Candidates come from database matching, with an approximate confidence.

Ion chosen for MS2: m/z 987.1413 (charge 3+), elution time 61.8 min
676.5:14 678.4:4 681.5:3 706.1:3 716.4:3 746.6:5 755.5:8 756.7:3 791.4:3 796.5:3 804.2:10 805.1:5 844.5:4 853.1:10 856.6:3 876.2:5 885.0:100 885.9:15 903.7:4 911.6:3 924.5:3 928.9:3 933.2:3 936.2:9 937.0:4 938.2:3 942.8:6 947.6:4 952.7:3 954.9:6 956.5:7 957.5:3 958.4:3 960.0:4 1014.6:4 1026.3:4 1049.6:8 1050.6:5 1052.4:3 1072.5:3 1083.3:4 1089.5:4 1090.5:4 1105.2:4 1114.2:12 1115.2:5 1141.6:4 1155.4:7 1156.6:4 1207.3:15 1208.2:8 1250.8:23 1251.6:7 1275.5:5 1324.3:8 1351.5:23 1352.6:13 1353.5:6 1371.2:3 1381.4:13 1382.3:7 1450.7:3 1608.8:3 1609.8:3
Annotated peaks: 681.5: y6 | 1026.3: y9 | 1155.4: y10 | 1351.5: y12 | 676.5: y12++ | 1450.7: y13 | 804.2: y14++ | 885.0: y15++ | 936.2: y16++ | 1049.6: y18++ | 1114.2: y19++ | 1207.3: y20++ | 1250.8: y21++ | 1381.4: y23++ | 1089.5: b9 | 755.5: b12++ | 1608.8: b13 | 853.1: b14++ | 1072.5: b9-NH3 | 1156.6: y10 isotope | 1352.6: y12 isotope | 1609.8: b13 isotope
Peptide candidates:
1. VVNFSWENLTYRVPVEDDDGNVTYK: 0.99
Mods: none; Molecular formula: C133H195N33O44; Theoretical neutral mass: 2958.4036 Da; Intensity explained: 60%; Protein: ABC transporter (TCDM_03086, V5BPQ0); Residues: 22-46; Taxon: Trypanosoma cruzi; Order not shown by the fragments: N3-F4, N8-L9, G20-K25

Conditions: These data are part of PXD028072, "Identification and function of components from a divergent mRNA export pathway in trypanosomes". Organism(s): Trypanosoma cruzi Dm28c. The sample: strain: Dm28c; genotype: wild type. Cleaved with trypsin. Instrument used: LTQ Orbitrap XL ETD. The fragment scans are low resolution (about ±0.5 m/z).